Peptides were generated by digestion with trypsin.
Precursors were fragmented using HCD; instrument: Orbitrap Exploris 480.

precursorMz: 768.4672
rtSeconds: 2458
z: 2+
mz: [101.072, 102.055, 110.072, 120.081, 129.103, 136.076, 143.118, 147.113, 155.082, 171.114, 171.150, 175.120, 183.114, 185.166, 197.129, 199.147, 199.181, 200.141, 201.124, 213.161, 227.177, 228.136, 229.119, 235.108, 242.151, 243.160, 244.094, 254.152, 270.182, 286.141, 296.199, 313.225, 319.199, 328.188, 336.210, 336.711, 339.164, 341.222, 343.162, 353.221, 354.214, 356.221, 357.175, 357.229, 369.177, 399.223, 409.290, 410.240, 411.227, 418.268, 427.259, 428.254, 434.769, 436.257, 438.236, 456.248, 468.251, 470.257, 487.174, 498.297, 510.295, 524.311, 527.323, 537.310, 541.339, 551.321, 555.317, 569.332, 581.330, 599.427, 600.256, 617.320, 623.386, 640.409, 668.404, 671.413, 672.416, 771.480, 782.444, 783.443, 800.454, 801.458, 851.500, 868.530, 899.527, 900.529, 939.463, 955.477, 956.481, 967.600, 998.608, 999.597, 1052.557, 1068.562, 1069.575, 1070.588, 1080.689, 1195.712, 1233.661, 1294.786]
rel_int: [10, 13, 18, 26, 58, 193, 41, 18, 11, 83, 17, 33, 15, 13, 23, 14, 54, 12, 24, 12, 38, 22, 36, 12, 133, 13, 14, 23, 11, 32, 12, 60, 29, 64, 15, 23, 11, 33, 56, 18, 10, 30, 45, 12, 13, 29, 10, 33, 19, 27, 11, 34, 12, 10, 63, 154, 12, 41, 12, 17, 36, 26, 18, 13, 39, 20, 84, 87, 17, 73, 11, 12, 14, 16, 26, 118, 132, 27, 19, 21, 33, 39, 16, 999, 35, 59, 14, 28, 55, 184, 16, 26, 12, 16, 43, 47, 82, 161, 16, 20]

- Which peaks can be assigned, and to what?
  {"y1 +R": 175.12, "y5": 599.43, "y7 +GD": 771.48, "y8 +P": 868.53, "y8^2+": 434.77, "y9 +V": 967.60, "y10 +L": 1080.69, "y11 +D": 1195.71, "y12 +V": 1294.79, "b2 +IG": 171.11, "b3 +A": 242.15, "b4 +V": 341.22, "b5 +D": 456.25, "b6 +L": 569.33, "b7 +V": 668.40, "y8-NH3": 851.50, "b5-H2O": 438.24, "b6-H2O": 551.32, "a2": 143.12, "a4": 313.23, "a5": 428.25, "a6": 541.34, "a7": 640.41, "int(PG)": 155.08, "int(VV-CO)": 171.15, "int(LV-CO)": 185.17, "int(VP)": 197.13, "int(VV)": 199.15, "int(DL-CO)": 201.12, "int(LV)": 213.16, "int(GAV)": 228.14, "int(DL)": 229.12, "int(VPG)": 254.15, "int(AVD)": 286.14, "int(VDL)": 328.19, "int(GAVD)": 343.16, "int(VPGD)": 369.18, "int(VDLV)": 427.26, "int(PGDVV)": 468.25, "int(PGDVVL)": 581.33}

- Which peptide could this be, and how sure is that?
  * IGAVDLVPGDVVLLR (prob. 0.99)
Looks chimeric with: IIEINEQDLYAVVEPGVVTAK (3+, m/z 767.42): y1 147.11, b2 227.18, y3 319.20, b3 356.22, y4 418.27, y7 671.41, y8 800.45, y9 899.53, b8 955.48, b9 1068.56